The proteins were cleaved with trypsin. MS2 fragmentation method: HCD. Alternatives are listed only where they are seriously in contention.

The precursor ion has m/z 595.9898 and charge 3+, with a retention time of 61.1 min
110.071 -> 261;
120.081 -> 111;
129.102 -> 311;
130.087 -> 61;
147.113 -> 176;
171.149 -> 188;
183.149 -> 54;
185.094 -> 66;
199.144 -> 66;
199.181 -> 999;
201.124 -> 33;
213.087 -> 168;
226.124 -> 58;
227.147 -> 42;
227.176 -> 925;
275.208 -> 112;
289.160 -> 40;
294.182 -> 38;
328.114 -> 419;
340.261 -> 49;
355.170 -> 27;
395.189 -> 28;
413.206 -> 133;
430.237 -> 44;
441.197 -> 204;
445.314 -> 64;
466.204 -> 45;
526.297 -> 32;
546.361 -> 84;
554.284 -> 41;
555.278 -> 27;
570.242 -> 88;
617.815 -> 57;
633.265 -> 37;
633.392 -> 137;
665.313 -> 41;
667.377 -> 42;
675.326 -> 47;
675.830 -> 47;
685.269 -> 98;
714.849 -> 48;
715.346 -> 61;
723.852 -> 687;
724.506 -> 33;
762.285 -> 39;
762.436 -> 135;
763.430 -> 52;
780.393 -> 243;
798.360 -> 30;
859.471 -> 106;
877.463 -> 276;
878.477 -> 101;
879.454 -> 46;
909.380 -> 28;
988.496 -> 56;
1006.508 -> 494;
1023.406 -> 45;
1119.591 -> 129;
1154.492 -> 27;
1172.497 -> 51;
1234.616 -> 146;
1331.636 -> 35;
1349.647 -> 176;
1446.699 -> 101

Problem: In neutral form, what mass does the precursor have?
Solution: 1784.948 Da, calculated as (m/z − 1.00728) × 3.

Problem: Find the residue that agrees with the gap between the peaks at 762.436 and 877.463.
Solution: The interval measures 115.027 and matches aspartate (D), residue mass 115.027.

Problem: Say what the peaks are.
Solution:
147.113,y1 +K
275.208,y2 +K
445.314,y4 +GL
546.361,y5 +T
633.392,y6 +S
762.436,y7 +E
877.463,y8 +D
1006.508,y9 +E
1119.591,y10 +I
1234.616,y11 +D
617.815,y11^2
1349.647,y12 +D
675.326,y12^2
1446.699,y13 +P
723.852,y13^2
780.393,y14^2 +L
227.176,b2 +IL
340.261,b3 +L
129.102,y1-18
130.087,y1-17
988.496,y9-18
1331.636,y12-18
714.849,y13-18^2
715.346,y13-17^2
199.181,a2
185.094,int PD-28
213.087,int PD
328.114,int PDD
441.197,int LPDD
570.242,int PDDIE
685.269,int PDDIED
675.830,y12^2 13C

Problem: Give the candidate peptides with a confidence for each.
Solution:
  ILLPDDIEDESTGLKK (99%)

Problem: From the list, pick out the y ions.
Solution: y1, y2, y4, y5, y6, y7, y8, y9, y10, y11, y12, y13 and y14.